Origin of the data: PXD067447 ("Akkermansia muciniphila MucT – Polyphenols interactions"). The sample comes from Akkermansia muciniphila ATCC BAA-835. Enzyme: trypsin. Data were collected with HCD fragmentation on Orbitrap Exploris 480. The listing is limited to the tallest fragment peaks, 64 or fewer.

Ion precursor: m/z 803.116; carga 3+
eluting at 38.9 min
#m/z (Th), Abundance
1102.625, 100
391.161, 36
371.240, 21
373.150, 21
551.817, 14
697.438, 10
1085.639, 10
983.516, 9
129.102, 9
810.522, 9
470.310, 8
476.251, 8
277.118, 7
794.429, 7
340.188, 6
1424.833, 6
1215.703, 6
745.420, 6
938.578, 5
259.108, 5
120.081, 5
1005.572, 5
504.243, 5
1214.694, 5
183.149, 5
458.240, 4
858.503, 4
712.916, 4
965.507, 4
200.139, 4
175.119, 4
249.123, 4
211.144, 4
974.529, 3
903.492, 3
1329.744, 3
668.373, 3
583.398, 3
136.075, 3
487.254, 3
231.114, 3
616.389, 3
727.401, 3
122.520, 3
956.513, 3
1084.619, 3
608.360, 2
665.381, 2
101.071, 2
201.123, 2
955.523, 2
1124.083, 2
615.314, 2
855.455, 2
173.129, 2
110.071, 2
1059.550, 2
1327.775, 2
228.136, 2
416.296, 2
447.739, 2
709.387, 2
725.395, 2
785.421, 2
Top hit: ESVKSPVQGAPLEFQLNLVPVR (prob. 99%)
Modified residues: none
Elemental formula: C109H179N29O32
Protein match: Uncharacterized protein (Amuc_0513, B2UNY1)
Residues: 659-680
Taxon: Akkermansia muciniphila
Stretches of unproven order: E1-V7, G9-A10, P20-V21
Ions assigned: 101.071 = immonium Q, 120.081 = immonium F, 175.119 = y1, 340.188 = internal PLE, 371.240 = y3, 447.739 = b9-H2O 2+, 470.310 = y4, 487.254 = internal PLEF, 583.398 = y5, 615.314 = internal PLEFQ, 697.438 = y6, 709.387 = b7-H2O, 712.916 = y12 2+, 727.401 = b7, 810.522 = y7, 855.455 = b8, 938.578 = y8, 955.523 = a10, 965.507 = b10-H2O, 983.516 = b10, 1085.639 = y9, 1214.694 = y10, 1215.703 = y10 M+1, 1327.775 = y11, 1424.833 = y12
Probably mixed in: EFNIPFLEAERLK [z=2] - 277.118 = b2, 391.161 = b3, 416.296 = y3, 504.243 = b4, 745.420 = y6, 858.503 = y7, 1005.572 = y8, 1102.625 = y9